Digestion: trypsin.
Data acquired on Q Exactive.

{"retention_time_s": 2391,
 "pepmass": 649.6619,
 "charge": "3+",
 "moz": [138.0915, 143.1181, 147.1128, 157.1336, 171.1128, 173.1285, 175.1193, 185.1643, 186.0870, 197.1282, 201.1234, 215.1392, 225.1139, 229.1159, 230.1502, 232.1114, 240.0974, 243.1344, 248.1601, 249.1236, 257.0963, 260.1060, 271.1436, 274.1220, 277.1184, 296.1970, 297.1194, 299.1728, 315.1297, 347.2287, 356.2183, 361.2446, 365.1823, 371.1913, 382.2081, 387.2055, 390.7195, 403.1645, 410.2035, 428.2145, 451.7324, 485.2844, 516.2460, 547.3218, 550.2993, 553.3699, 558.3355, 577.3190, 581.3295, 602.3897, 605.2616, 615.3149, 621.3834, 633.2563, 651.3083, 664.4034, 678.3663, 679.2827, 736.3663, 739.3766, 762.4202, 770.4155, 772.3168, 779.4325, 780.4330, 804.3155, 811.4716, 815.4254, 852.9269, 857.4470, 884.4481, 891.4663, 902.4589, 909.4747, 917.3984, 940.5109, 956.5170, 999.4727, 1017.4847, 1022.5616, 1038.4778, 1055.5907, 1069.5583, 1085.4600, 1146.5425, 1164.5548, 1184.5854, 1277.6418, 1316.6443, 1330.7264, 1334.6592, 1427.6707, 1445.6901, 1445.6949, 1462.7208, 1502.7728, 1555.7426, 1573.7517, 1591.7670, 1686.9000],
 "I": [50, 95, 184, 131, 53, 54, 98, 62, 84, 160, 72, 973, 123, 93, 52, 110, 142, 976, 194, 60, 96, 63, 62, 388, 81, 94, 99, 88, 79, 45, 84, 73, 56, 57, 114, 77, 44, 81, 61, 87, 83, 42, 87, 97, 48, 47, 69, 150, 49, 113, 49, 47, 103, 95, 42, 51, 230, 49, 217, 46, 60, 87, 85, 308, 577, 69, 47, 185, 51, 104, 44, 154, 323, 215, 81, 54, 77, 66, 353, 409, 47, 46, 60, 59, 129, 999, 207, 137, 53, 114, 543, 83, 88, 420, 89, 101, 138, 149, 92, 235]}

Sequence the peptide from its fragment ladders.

Converting the precursor at m/z 649.6619 (3+) to neutral mass gives 1945.964 Da.

Here is the y series, read from the C-terminus and starting from water plus a proton (19.018):
y1 147.1128: +128.0950 = K
y2 248.1601: +101.0473 = T
y3 361.2446: +113.0845 = L/I
y5 577.3190: +216.0744 = tentatively D + T, or E + S, order unknown
y6 678.3663: +101.0473 = T
y7 815.4254: +137.0591 = H
y8 902.4589: +87.0335 = S
y9 1017.4847: +115.0258 = D
y10 1164.5548: +147.0701 = F
y11 1277.6418: +113.0870 = L/I
y12 1334.6592: +57.0174 = G
y13 1462.7208: +128.0616 = Q
y14 1591.7670: +129.0462 = E
Difference between MH+ and the last y ion: 355.20 = an open gap

b ladder from the N-terminus, baseline proton = 1.007:
b2 243.1344: +242.1271 = tentatively E + L/I, or K + N, order unknown
b3 356.2183: +113.0839 = L/I

That gives <242.1271>LEQGLFDSHT<216.0744>LTK; these steps do not settle the rest. I and L are not distinguished.

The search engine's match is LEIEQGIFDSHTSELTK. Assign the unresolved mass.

242.1271: LE, 242.127 by calculation
216.0744: SE, 216.075 by calculation
Whole peptide: calculated 1945.963 Da, measured 1945.964.

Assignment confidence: very high
Peak annotations:
1164.5548: y10
243.1344: b2
215.1392: a2
1334.6592: y12
1017.4847: y9
902.4589: y8
678.3663: y6
248.1601: y2
815.4254: y7
147.1128: y1
577.3190: y5
1573.7517: y14-18
1277.6418: y11
1146.5425: y10-18
297.1194: int EQG-18
143.1181: int GI-28
1591.7670: y14
1462.7208: y13
1445.6901: y13-17
299.1728: int QGI
428.2145: int IEQG
356.2183: b3
186.0870: int QG
451.7324: y8^2
315.1297: int EQG
361.2446: y3
999.4727: y9-18
371.1913: int IEQ
1316.6443: y12-18
171.1128: int GI
230.1502: y2-18
852.9269: y15^2
884.4481: y8-18